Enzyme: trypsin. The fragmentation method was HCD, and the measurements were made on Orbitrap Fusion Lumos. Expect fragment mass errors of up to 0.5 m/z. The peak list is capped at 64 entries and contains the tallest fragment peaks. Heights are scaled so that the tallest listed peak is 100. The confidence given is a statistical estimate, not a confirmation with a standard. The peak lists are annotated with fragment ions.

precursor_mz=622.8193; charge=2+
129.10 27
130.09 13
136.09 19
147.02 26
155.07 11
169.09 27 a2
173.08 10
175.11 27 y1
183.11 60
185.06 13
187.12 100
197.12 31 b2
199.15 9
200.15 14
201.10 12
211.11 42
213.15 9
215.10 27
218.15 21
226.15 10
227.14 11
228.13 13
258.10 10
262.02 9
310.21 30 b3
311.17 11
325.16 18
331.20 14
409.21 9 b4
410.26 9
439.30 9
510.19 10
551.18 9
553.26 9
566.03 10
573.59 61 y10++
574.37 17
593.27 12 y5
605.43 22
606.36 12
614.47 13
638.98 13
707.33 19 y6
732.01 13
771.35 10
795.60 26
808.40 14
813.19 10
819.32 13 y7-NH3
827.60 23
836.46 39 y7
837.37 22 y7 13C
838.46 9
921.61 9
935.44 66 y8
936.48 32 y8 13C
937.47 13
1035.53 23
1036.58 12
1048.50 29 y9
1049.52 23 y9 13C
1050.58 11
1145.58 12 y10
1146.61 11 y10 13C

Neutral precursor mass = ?
In daltons, 1243.624, from (m/z − 1.00728) × 2.

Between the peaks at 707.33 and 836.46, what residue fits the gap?
Subtraction gives 129.13, which matches the residue mass of glutamate (E) (129.04).

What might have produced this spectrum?
  VPIVENSLCDR [0.99]